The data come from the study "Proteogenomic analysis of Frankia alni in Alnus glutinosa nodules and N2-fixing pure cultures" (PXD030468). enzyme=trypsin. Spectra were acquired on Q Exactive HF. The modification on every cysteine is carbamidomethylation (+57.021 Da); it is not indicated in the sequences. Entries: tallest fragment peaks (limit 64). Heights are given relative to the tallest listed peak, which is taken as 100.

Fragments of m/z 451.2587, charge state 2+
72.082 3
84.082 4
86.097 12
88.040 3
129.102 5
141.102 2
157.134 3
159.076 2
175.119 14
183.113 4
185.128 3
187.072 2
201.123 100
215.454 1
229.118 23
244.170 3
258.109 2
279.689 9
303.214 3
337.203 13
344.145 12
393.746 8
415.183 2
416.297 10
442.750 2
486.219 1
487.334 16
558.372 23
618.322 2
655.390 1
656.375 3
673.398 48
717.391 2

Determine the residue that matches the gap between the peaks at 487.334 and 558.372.
The residue mass of alanine (A) is 71.037, which matches the gap of 71.038.

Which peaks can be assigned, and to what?
y1 +R = 175.119, y3 +KI = 416.297, y4 +A = 487.334, y4++ = 244.170, y5 +A = 558.372, y5++ = 279.689, y6 +D = 673.398, y6++ = 337.203, b2 +VE = 229.118, b3 +D = 344.145, b4 +A = 415.183, b5 +A = 486.219, y6-H2O = 655.390, y6-NH3 = 656.375, a2 = 201.123, p-NH3++ = 442.750, internal DA-CO = 159.076, internal DA = 187.072, internal DAA = 258.109, Imm-V = 72.082, Imm-K-NH3 = 84.082, Imm-L/I = 86.097, Imm-D = 88.040

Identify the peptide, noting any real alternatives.
#1 VEDAAKIR (almost certain)

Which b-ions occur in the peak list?
b2, b3, b4 and b5.